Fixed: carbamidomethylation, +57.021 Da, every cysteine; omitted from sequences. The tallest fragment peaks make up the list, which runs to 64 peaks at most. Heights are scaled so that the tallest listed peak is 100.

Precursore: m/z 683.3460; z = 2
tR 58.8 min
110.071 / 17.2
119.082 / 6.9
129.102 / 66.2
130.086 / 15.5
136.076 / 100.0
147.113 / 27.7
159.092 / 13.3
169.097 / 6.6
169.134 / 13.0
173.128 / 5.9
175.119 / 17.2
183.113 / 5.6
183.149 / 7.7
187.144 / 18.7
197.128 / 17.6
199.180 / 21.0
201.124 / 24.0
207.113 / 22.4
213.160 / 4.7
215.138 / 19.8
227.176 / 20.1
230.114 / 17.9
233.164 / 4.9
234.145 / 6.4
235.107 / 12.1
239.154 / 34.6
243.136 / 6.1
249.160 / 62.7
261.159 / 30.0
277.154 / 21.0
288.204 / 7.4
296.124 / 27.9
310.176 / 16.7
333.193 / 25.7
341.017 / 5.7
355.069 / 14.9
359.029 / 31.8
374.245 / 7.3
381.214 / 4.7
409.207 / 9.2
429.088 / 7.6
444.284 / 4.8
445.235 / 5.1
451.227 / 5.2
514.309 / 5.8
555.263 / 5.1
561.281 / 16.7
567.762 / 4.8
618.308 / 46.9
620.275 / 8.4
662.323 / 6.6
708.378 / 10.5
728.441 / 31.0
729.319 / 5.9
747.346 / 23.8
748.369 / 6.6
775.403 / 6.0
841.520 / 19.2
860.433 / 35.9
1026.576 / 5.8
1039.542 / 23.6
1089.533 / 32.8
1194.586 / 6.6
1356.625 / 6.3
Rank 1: YLTQLEGPMWK
Certainty: 0.99
Modified residues: none
Chemical formula: C64H96N14O17S
Monoisotopic mass: 1364.6799 Da
Error: -1.8 ppm
Intensity explained: 43%
Backbone bonds with an ion: 7 of 10
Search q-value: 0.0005
Species: Apis mellifera
Fragment annotation: 136.076 = immonium Y | 129.102 = y1-H2O | 249.160 = a2 | 618.308 = y5 | 860.433 = y7 | 1089.533 = y9 | 147.113 = y1 | 333.193 = y2 | 747.346 = y6 | 277.154 = b2 | 561.281 = y4 | 130.086 = y1-NH3 | 159.092 = immonium W

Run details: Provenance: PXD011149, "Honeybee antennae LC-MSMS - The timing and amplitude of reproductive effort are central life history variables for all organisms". The sample comes from Apis mellifera. The peptides come from proteins digested with trypsin. Mass spectrometer: Q Exactive.